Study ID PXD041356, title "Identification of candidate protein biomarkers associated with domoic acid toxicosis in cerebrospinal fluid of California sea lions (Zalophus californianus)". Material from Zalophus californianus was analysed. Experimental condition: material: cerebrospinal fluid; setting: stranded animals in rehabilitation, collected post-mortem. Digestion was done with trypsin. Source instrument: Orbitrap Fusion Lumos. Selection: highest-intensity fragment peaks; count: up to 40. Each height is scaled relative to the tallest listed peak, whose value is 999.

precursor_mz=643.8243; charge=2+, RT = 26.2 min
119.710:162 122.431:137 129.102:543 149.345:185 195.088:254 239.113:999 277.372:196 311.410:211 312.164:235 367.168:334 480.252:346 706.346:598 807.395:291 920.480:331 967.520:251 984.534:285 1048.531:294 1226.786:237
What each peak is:
706.346  y6
920.480  y8 +LT
1048.531  y9 +Q
239.113  b2 +TH
367.168  b3 +Q
480.252  b4 +L
807.395  b7 +TPE
129.102  y1-H2O
984.534  y9-CH4SO
Call: THQLTPEVM(ox)SK (confidence 99%)
Modified residues: oxidation on M9
Molecular formula: C54H91N15O19S
Calculated monoisotopic mass: 1285.6336 Da
Precursor error: +0.3 ppm
Share of listed intensity explained: 68%
Bonds covered: 5 of 10
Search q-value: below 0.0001
From protein: Alpha-2-macroglobulin (LOC113922167, A0A6J2D0A8)
Protein positions: 994-1004
Species: Zalophus californianus